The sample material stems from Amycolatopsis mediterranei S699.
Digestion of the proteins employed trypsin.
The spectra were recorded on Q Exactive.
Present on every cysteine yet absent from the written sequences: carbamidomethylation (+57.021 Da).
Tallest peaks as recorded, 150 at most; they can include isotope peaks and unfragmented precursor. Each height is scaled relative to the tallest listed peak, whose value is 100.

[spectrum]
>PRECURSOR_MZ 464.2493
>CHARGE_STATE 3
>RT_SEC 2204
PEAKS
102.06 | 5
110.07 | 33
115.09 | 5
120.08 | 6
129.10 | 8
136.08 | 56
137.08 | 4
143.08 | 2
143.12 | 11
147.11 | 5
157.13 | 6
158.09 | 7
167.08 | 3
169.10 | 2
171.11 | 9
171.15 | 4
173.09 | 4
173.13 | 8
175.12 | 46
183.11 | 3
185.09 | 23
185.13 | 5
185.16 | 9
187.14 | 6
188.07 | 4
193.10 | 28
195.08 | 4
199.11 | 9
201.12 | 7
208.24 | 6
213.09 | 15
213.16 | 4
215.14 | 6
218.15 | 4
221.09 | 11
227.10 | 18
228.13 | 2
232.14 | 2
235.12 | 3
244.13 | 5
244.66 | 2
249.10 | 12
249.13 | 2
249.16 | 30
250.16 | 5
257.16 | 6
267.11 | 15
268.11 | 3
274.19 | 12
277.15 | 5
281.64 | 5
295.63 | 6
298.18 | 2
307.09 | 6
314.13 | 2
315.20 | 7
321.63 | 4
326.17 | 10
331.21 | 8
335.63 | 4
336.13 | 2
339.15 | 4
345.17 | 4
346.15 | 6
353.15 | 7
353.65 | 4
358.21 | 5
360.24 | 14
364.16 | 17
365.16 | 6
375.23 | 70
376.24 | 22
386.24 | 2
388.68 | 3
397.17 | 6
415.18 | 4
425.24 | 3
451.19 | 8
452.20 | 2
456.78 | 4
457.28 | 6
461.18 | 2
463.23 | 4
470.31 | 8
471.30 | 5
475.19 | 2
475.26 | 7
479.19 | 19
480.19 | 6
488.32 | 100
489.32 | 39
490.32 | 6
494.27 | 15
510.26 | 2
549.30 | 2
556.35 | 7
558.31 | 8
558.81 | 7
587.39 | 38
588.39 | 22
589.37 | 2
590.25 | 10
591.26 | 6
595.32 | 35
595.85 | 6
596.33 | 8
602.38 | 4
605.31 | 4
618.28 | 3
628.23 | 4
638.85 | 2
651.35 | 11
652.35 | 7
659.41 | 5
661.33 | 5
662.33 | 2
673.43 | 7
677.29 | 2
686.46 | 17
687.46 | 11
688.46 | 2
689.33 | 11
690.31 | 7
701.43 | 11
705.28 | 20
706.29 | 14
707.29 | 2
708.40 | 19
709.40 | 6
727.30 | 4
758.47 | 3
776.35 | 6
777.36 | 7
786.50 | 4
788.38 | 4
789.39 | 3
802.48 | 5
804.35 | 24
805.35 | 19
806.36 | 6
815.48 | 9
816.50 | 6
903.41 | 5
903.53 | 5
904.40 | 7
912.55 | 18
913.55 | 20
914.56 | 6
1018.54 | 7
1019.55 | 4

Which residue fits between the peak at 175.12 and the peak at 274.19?
gap=99.07; residue=valine (V); residue mass=99.07

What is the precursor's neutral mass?
Using (m/z − 1.00728) × 3, the mass is 1389.726 Da.

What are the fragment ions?
102.06 immonium E, 110.07 immonium H, 158.09 y1-NH3, 173.13 internal TV-CO, 175.12 y1, 183.11 internal TV-H2O, 185.09 a2, 185.16 internal VL-CO, 187.14 internal LT-CO, 195.08 b2-H2O, 199.11 internal PE-CO, 201.12 internal TV, 213.09 b2, 213.16 internal VL, 215.14 internal LT, 227.10 internal PE, 235.12 internal HP, 244.66 y4++, 249.10 internal EH-H2O, 257.16 y2-NH3, 267.11 internal EH, 268.11 internal EH isotope, 274.19 y2, 314.13 a3, 326.17 internal PEV, 346.15 internal PEH-H2O, 353.15 b6++, 353.65 b6++ isotope, 358.21 y3-NH3, 364.16 internal PEH, 365.16 internal PEH isotope, 375.23 y3, 376.24 y3 isotope, 425.24 internal PEVV, 451.19 a4, 452.20 a4 isotope, 456.78 y8++, 461.18 b4-H2O, 463.23 internal HPEV, 470.31 y4-H2O, 479.19 b4, 480.19 b4 isotope, 488.32 y4, 489.32 y4 isotope, 490.32 y4 2nd isotope, 587.39 y5, 588.39 y5 isotope, 590.25 internal PEHPE, 591.26 internal PEHPE isotope, 686.46 y6, 687.46 y6 isotope, 688.46 y6 2nd isotope, 689.33 internal PEHPEV, 705.28 b6, 706.29 b6 isotope, 707.29 b6 2nd isotope, 804.35 b7, 805.35 b7 isotope, 806.36 b7 2nd isotope, 912.55 y8, 913.55 y8 isotope, 914.56 y8 2nd isotope

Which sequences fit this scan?
DPEHPEVVLTVR 0.99
Another precursor seems to contribute: IYPDTTILDGKR/3 at m/z 464.59, with 277.15 b2, 360.24 y3, 475.26 y4, 701.43 y6, 802.48 y7, 903.53 y8, 1018.54 y9